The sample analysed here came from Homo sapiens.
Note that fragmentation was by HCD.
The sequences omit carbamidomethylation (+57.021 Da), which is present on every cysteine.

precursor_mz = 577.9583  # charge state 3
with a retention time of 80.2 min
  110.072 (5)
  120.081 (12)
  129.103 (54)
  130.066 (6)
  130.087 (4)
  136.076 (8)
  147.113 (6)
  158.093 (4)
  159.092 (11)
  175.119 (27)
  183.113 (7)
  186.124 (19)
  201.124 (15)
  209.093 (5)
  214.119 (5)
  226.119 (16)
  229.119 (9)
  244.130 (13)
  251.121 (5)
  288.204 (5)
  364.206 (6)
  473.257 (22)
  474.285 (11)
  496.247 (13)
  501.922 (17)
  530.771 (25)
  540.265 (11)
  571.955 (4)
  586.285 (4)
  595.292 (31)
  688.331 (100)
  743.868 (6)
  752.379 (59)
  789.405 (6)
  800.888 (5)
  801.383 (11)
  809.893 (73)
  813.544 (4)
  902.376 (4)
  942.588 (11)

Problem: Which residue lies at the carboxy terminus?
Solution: Arginine, R.

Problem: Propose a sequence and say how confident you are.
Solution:
  IDKWEDRWEWLR - very strong, 99%

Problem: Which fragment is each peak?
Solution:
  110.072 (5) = none
  120.081 (12) = none
  129.103 (54) = none
  130.066 (6) = none
  130.087 (4) = none
  136.076 (8) = none
  147.113 (6) = none
  158.093 (4) = y1-NH3
  159.092 (11) = immonium W
  175.119 (27) = y1
  183.113 (7) = none
  186.124 (19) = none
  201.124 (15) = a2
  209.093 (5) = none
  214.119 (5) = none
  226.119 (16) = none
  229.119 (9) = b2
  244.130 (13) = int. DK
  251.121 (5) = none
  288.204 (5) = y2
  364.206 (6) = none
  473.257 (22) = y6²⁺
  474.285 (11) = y3
  496.247 (13) = none
  501.922 (17) = y10³⁺
  530.771 (25) = y7²⁺
  540.265 (11) = y11³⁺
  571.955 (4) = precursor-H2O³⁺
  586.285 (4) = y8-H2O²⁺
  595.292 (31) = y8²⁺
  688.331 (100) = y9²⁺
  743.868 (6) = y10-NH3²⁺
  752.379 (59) = y10²⁺
  789.405 (6) = y5
  800.888 (5) = y11-H2O²⁺
  801.383 (11) = y11-NH3²⁺
  809.893 (73) = y11²⁺
  813.544 (4) = none
  902.376 (4) = none
  942.588 (11) = none